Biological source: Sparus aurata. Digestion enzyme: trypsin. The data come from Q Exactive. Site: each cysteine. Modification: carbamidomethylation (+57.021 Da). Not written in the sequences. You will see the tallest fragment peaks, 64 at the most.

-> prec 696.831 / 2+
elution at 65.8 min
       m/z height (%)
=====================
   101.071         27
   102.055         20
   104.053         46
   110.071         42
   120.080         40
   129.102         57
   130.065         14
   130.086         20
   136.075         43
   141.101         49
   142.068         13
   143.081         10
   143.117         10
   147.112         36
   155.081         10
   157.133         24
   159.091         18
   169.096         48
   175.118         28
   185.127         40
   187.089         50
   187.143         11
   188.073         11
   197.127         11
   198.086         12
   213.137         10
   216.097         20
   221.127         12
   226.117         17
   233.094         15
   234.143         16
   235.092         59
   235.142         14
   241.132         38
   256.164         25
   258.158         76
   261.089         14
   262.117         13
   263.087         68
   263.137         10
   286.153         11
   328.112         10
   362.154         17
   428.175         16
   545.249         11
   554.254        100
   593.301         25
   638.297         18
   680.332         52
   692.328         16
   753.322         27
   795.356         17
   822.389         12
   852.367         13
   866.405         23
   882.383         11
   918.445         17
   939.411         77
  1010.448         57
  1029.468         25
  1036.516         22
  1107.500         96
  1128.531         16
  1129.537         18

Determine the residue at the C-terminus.
Arginine [R].

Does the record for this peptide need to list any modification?
No.

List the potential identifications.
WVPAGSDSPSFSR (very strong, 99%)

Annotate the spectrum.
ion	m/z
imm(F)	120.080
imm(W)	159.091
y1	175.118
internal AGS-H2O	198.086
internal AGS	216.097
internal PAG	226.117
a2	258.158
b2	286.153
internal PAGSD	428.175
y11-H2O 2+	545.249
y11 2+	554.254
y5	593.301
y6	680.332
y7	795.356
y8	882.383
y9	939.411
y10	1010.448
y11	1107.500

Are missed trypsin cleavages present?
It has none.

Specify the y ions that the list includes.
y1, y5, y6, y7, y8, y9, y10 and y11.

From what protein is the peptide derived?
Vasodilator stimulated phosphoprotein a (VASP, A0A671TTK8), residues 23 to 35.

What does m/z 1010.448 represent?
m/z 1010.448 corresponds to y10, i.e. the last 10 residues (AGSDSPSFSR), charge 1+.